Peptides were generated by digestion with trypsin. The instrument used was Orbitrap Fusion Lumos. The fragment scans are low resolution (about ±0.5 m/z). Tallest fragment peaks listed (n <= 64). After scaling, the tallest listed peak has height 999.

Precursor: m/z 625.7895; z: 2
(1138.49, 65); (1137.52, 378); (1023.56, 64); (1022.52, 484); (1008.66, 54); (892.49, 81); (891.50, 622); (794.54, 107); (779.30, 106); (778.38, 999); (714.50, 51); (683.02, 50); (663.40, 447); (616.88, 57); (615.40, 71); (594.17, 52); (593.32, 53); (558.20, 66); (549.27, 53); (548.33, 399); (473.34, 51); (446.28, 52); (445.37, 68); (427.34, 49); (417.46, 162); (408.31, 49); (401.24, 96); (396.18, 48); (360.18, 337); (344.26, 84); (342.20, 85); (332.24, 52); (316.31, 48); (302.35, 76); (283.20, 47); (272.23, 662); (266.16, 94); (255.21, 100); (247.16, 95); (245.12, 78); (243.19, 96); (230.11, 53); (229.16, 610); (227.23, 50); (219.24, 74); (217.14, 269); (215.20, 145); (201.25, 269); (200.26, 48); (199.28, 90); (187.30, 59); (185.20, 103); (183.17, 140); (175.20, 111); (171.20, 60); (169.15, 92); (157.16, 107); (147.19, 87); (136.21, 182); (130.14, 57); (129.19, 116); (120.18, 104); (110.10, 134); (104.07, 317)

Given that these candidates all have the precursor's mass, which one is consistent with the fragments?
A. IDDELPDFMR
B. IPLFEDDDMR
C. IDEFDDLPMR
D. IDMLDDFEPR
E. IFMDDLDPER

Answer: D
Matched fragment ions of the b and y series: 8 for A, 2 for B, 5 for C, 14 for D and 3 for E.

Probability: 99%
Annotation:
* 104.07 = imm. M
* 120.18 = imm. F
* 157.16 = y1-H2O
* 175.20 = y1
* 201.25 = a2
* 229.16 = b2
* 255.21 = y2-NH3
* 272.23 = y2
* 342.20 = b3-H2O
* 360.18 = b3
* 401.24 = y3
* 445.37 = a4
* 473.34 = b4
* 548.33 = y4
* 549.27 = y4 iso1
* 616.88 = parent-H2O^2
* 663.40 = y5
* 778.38 = y6
* 779.30 = y6 iso1
* 891.50 = y7
* 892.49 = y7 iso1
* 1022.52 = y8
* 1023.56 = y8 iso1
* 1137.52 = y9
* 1138.49 = y9 iso1